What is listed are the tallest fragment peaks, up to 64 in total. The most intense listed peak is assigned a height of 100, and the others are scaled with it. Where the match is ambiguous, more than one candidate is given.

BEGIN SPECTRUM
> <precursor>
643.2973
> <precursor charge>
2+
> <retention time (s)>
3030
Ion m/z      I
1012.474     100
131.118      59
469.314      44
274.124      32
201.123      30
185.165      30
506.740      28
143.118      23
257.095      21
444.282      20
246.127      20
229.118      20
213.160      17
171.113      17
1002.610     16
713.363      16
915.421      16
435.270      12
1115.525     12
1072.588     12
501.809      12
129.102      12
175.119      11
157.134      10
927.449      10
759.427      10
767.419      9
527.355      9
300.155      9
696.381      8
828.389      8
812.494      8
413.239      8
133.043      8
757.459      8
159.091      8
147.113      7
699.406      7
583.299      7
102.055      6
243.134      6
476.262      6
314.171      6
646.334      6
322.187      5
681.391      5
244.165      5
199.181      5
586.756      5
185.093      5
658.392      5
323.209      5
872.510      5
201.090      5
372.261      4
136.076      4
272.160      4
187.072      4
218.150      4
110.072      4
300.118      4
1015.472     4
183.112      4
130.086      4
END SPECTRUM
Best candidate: LC(cam)PSDYDLFR (0.99)
Formula: C57H84N14O18S
Backbone bonds with an ion: 8 of 9
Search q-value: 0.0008
From protein: Multiple inositol polyphosphate phosphatase 1 (PSYICH_LOCUS9251, A0A9P0CY99)
Location: 290-299
Neutral mass: 1284.580 Da
Explained peaks: y8 1012.474, b2 274.124, y8++ 506.740, a2 246.127, y5 713.363, y7 915.421, y3 435.270, y1 175.119, y6 828.389, C(cam) immonium 133.043, y2 322.187, y9++ 586.756, Y immonium 136.076, internal-PSD 300.118
Likely interfering peptide: IVAEILSDPSLK (2+), giving y1 147.113, b2 213.160, b4 413.239, y4 444.282, y7 759.427, y8 872.510, y10 1072.588

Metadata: The sample is from Psylliodes chrysocephalus. Digested with trypsin. The instrument was Q Exactive, and the fragmentation method was HCD.